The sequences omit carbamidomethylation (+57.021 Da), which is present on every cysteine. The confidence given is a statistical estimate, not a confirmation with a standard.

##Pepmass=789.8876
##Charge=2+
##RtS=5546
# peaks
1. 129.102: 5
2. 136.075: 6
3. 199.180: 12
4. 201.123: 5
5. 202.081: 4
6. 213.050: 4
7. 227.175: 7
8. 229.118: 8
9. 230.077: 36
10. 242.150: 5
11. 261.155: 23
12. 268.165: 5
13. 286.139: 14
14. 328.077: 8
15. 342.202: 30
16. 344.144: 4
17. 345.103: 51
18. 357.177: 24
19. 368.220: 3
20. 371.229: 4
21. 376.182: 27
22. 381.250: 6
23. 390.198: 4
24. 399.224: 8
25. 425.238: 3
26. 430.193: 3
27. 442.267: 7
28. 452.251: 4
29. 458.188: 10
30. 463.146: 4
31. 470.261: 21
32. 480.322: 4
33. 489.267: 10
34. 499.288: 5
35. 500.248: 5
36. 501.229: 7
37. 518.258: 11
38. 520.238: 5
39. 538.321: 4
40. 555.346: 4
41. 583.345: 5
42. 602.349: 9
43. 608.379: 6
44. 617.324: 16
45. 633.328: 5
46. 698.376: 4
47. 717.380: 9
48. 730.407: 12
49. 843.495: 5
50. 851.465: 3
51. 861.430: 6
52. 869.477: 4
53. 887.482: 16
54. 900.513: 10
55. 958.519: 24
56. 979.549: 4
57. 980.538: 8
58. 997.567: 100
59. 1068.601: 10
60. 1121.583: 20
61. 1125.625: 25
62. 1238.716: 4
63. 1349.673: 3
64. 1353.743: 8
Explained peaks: y2 +NK = 261.16, y3 +N(+0.98) = 376.18, y4 +I = 489.27, y5 +L = 602.35, y6 +D = 717.38, y8 +GI = 887.48, y9 +A = 958.52, y10 +Y = 1121.58, b2 +ND = 230.08, b3 +D = 345.10, b4 +L = 458.19, y1-H2O = 129.10, y8-H2O = 869.48, b2-NH3 = 213.05, b3-NH3 = 328.08, a2 = 202.08, a4 = 430.19, int(AGI) = 242.15, int(GID) = 286.14, int(IDL) = 342.20, int(DDL) = 344.14, int(AGID) = 357.18, int(GIDL) = 399.22, Imm-Y = 136.08
Peptide: NDDLYAGIDLIN(+0.98)NK
Conf.: 95%
Precursor error: +2.1 ppm; Share of listed intensity explained: 49%; Cleavages seen: 10 of 13; From protein: Ribosome hibernation promotion factor (hpf, Q99VM3); Residues: 71-84

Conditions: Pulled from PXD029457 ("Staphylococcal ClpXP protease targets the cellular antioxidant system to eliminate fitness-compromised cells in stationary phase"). The sample was sourced from Staphylococcus aureus. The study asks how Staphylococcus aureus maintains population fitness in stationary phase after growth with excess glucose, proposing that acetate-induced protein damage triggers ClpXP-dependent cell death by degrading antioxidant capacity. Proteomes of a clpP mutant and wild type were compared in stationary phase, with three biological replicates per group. For digestion, trypsin was used. Mass spectrometer used: Orbitrap Fusion Lumos.